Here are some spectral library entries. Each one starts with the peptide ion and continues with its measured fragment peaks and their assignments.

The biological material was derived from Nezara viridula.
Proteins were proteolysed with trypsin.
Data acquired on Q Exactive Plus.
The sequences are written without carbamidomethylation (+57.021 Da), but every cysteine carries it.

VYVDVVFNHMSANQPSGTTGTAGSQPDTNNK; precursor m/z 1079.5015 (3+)
* (235.144,33%) [a2]
* (263.139,43%) [b2]
* (375.198,9%) [y3]
* (378.165,9%) [int(YVD)]
* (476.245,21%) [y4]
* (477.235,28%) [b4]
* (576.303,21%) [b5]
* (671.304,13%) [y6-NH3]
* (673.313,8%) [b12-NH3²⁺]
* (688.324,100%) [y6]
* (799.358,17%) [y7-NH3]
* (802.880,8%) [b14²⁺]
* (803.380,11%) [b14²⁺+i]
* (807.876,9%) [y17-H2O²⁺]
* (816.877,37%) [y17²⁺]
* (872.397,8%) [y18-NH3²⁺]
* (903.412,14%) [y8]
* (930.385,11%)
* (945.426,8%)
* (960.438,56%) [y9]
* (1029.465,12%)
* (1031.475,25%) [y10]
* (1073.539,10%) [b9]
* (1132.525,17%) [y11]
* (1133.514,8%)
* (1189.544,36%) [y12]
* (1204.592,11%) [b10]
* (1243.551,9%)
* (1290.594,23%) [y13]
* (1342.620,9%)
* (1344.638,8%) [b12-H2O]
* (1362.647,11%) [b12]
* (1448.655,10%) [y15]
* (1476.690,19%) [b13]
* (1478.687,8%) [y29-H2O²⁺]
* (1535.684,8%) [y16]
* (1587.727,10%) [b14-NH3]
* (1604.755,55%) [b14]
* (1614.719,11%) [y17-H2O]
* (1632.742,47%) [y17]
Assignment confidence: near certain

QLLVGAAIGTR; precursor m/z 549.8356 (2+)
* (84.045,7%) [imm. Q-NH3]
* (86.097,33%) [imm. L/I]
* (89.060,8%)
* (102.055,9%)
* (120.081,21%)
* (129.102,8%)
* (130.065,8%)
* (132.081,20%)
* (136.076,26%)
* (143.045,27%)
* (147.113,7%)
* (159.091,8%)
* (187.086,21%)
* (196.144,15%)
* (197.128,14%)
* (214.155,29%) [a2]
* (219.149,11%)
* (224.139,16%) [b2-H2O]
* (242.150,20%) [b2]
* (244.165,21%)
* (247.145,7%)
* (256.108,9%)
* (274.118,88%)
* (284.103,23%)
* (293.113,11%)
* (302.113,37%)
* (333.188,7%) [y3]
* (337.223,10%) [b3-H2O]
* (338.206,12%) [b3-NH3]
* (341.218,100%)
* (355.233,17%) [b3]
* (504.281,25%)
* (517.309,12%) [y5]
* (540.829,35%) [prec-H2O²⁺]
* (588.345,9%) [y6]
* (633.325,10%)
* (645.367,76%) [y7]
* (744.436,42%) [y8]
* (796.386,51%)
* (857.519,42%) [y9]
Assignment confidence: near certain

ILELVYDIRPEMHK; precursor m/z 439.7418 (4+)
* (129.102,25%) [y1-H2O]
* (130.086,15%) [y1-NH3]
* (136.075,100%) [imm. Y]
* (147.113,21%) [y1]
* (185.164,10%)
* (197.128,24%)
* (199.180,53%) [a2]
* (201.123,9%)
* (215.103,28%)
* (215.138,22%) [int(LE-CO)]
* (225.123,9%) [int(LE-H2O)]
* (227.175,53%) [b2]
* (243.134,35%) [int(LE)]
* (266.161,7%) [y2-H2O]
* (284.172,11%) [y2]
* (296.196,8%)
* (324.191,13%)
* (356.217,82%) [b3]
* (391.701,8%)
* (393.212,8%)
* (446.744,32%) [y7-H2O²⁺]
* (455.285,8%) [int(LELV)]
* (455.749,80%) [y7²⁺]
* (469.302,18%) [b4]
* (491.259,10%)
* (496.288,9%) [int(IRPE)]
* (504.259,12%) [y8-H2O²⁺]
* (513.263,46%) [y8²⁺]
* (585.789,17%) [y9-H2O²⁺]
* (590.328,9%)
* (594.794,67%) [y9²⁺]
* (611.312,9%)
* (627.327,10%)
* (644.326,12%) [y10²⁺]
* (742.355,12%)
* (764.388,13%)
* (774.373,8%)
* (782.394,9%)
* (879.418,8%)
* (905.420,14%)
Assignment confidence: near certain

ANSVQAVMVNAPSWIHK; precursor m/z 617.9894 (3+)
* (141.066,18%)
* (158.092,10%) [a2]
* (159.113,12%)
* (169.060,21%) [b2-NH3]
* (186.087,51%) [b2]
* (200.103,14%) [int(QA)]
* (203.120,12%) [int(VM-CO)]
* (214.118,9%) [int(VN)]
* (231.115,10%) [int(VM)]
* (255.108,42%) [b3-H2O]
* (266.161,14%) [y2-H2O]
* (273.118,22%) [b3]
* (284.171,33%) [y2]
* (299.170,29%) [int(VQA)]
* (302.151,10%) [int(AVM)]
* (309.156,12%)
* (315.165,9%) [int(SVQ)]
* (327.165,31%)
* (345.157,9%) [int(MVN)]
* (354.173,11%) [b4-H2O]
* (384.213,25%) [y6²⁺]
* (386.202,18%) [int(SVQA)]
* (397.256,11%) [y3]
* (413.185,10%)
* (430.209,9%) [int(QAVM)]
* (621.314,11%) [int(PSWIH)]
* (652.339,11%) [b7-H2O]
* (653.328,9%) [b7-NH3]
* (670.356,16%) [b7]
* (697.331,10%)
* (731.882,13%) [y13-H2O²⁺]
* (732.384,14%) [y13-H2O²⁺+i]
* (767.418,100%) [y6]
* (783.380,10%) [b8-H2O]
* (784.365,9%) [b8-NH3]
* (838.454,28%) [y7]
* (952.495,60%) [y8]
* (1051.563,31%) [y9]
* (1182.606,36%)
* (1281.673,14%) [y11]
Assignment confidence: near certain

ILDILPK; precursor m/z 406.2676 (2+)
* (69.070,3%)
* (70.066,11%) [imm. P]
* (72.081,20%)
* (84.081,2%) [imm. K-NH3]
* (86.097,100%) [imm. L/I]
* (89.060,1%)
* (120.081,14%)
* (127.086,11%)
* (129.102,5%) [y1-H2O]
* (130.086,2%) [y1-NH3]
* (147.112,6%) [y1]
* (155.081,10%)
* (175.118,3%)
* (199.180,29%) [a2]
* (201.123,2%) [int(LD-CO)]
* (219.149,12%)
* (226.155,5%) [y2-H2O]
* (227.175,8%) [b2]
* (229.117,4%) [int(LD)]
* (244.165,44%) [y2]
* (247.144,2%)
* (268.165,2%)
* (305.161,1%)
* (317.218,4%)
* (319.172,2%)
* (322.186,5%)
* (342.202,8%) [b3]
* (357.249,5%) [y3]
* (377.264,4%)
* (430.302,4%)
* (448.212,2%)
* (451.229,3%)
* (470.332,4%) [y4]
* (538.234,2%)
* (543.385,4%)
* (564.313,9%)
* (585.360,15%) [y5]
* (656.470,4%)
* (698.443,8%) [y6]
* (711.382,4%)
Assignment confidence: very likely
Close rivals: LLDLLPK [long shot]